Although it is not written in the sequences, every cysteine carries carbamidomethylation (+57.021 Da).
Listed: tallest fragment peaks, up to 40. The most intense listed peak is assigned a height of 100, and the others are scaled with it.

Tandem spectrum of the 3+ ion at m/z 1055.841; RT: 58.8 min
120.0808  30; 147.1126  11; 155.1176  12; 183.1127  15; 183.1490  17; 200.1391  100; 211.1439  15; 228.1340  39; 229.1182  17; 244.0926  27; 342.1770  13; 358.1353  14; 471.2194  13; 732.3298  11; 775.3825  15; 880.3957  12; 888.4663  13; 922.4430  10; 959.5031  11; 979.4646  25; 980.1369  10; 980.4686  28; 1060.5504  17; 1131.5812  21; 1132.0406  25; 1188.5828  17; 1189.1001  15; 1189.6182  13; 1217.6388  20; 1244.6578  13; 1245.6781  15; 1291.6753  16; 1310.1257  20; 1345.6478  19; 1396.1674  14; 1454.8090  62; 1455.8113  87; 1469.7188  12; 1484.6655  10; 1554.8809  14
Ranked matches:
1) IDFTADQIEEFKEAFSLFDRTPTGEMK (60%)
2) other (40%)
Observed mass: 3164.501 Da
Assigned peaks: 147.1126: y1; 229.1182: b2; 120.0808: imm F

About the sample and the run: The sample was taken from Homo sapiens. Enzymatic digestion was performed using trypsin. Run on Q Exactive, fragmented with HCD.